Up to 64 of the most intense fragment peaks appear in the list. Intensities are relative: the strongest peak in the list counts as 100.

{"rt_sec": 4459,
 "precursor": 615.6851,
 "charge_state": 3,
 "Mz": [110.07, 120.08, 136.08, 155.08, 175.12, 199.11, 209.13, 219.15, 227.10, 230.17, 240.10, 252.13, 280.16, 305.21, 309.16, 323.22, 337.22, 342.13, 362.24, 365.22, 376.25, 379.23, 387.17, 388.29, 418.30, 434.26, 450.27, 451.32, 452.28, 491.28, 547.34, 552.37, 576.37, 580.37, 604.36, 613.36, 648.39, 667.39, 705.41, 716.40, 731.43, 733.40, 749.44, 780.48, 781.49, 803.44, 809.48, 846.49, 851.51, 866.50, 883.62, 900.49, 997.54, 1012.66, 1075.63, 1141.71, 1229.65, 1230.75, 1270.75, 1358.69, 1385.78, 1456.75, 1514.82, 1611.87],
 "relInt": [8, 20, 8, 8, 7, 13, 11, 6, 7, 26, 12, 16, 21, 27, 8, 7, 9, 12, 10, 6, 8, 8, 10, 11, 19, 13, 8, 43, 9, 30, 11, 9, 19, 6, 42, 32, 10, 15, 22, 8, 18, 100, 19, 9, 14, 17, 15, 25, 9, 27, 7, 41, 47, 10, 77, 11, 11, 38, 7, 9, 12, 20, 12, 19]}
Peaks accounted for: y1 +R at 175.12, y6 at 716.40, y7 +S at 803.44, y8 +P at 900.49, y9 +P at 997.54, b1 +(tmtpro)-I at 418.30, b2 +E at 547.34, b3 +T at 648.39, b4 +T at 749.44, b4-H2O at 731.43, tag ion at 305.21
First choice: (tmtpro)-IETTVPPSTINVNR
Est. probability: 0.99
PTMs: a TMTpro tag on the N-terminus; Theoretical neutral mass: 1844.0328 Da; Error: +0.4 ppm; Intensity explained: 19%; Backbone bonds with an ion: 9 of 13; Protein: DNA (cytosine-5)-methyltransferase 1 (Dnmt1, P13864); Measured neutral mass: 1844.033 Da; Residues whose order the peaks leave open: T9-N13
Probable second peptide in the scan: (tmtpro)-EGLELPEDEEEK(tmtpro)K(tmtpro) (4+, m/z 615.09): y1 at 451.32, b2 at 491.28, b3 at 604.36, b4 at 733.40, b5 at 846.49, y2 at 883.62, y3 at 1012.66, y4 at 1141.71, y5 at 1270.75, y6 at 1385.78, y7 at 1514.82, y8 at 1611.87

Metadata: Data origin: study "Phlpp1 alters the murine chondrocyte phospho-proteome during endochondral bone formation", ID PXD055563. The analysed material came from Mus musculus. Conditions of this sample: material: chondrocytes; extract: total protein (unenriched); fraction: 02. Digestion enzyme: trypsin. For these measurements the instrument was Orbitrap Fusion Lumos.